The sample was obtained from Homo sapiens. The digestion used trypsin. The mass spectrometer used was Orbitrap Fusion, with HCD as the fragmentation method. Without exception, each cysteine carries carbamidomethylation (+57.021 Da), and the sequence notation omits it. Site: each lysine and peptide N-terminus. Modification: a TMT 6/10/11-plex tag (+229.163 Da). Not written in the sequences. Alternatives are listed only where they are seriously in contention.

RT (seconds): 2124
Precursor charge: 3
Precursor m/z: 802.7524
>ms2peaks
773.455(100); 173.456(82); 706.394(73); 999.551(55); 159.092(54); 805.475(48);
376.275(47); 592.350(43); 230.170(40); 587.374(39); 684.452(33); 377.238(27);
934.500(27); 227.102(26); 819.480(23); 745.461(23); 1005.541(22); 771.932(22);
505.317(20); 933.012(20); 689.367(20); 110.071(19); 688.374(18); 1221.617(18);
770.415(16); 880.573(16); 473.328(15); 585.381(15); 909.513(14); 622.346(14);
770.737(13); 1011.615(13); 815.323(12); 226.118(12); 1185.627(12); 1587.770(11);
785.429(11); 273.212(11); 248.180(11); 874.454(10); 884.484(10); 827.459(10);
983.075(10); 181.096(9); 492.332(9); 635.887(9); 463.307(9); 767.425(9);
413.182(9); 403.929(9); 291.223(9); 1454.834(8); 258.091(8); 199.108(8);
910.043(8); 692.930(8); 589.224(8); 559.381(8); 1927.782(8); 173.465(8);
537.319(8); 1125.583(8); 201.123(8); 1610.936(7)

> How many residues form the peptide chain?
The peptide is 16 residues long.

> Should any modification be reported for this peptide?
No, none to report.

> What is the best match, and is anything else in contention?
FPLWPEWSEADINSEK
How sure: 99%
Other possibilities: nothing close

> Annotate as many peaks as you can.
159.092 is W immonium | 199.108 is internal PE-CO | 227.102 is internal PE | 230.170 is intact tag | 376.275 is y(1) | 377.238 is b(1) | 413.182 is internal WPE | 505.317 is y(2) | 559.381 is a(3) | 587.374 is b(3) | 592.350 is y(3) | 689.367 is y(4)-NH3 | 706.394 is y(4) | 745.461 is a(4) | 773.455 is b(4) | 819.480 is y(5) | 934.500 is y(6) | 999.551 is b(6) | 1005.541 is y(7) | 1185.627 is b(7) | 1221.617 is y(9) | 1587.770 is b(11)

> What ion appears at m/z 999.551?
At m/z 999.551: b(6), corresponding to the first 6 residues (FPLWPE), charge 1+.

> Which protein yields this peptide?
Androglobin (ADGB, Q8N7X0), residues 45 to 60.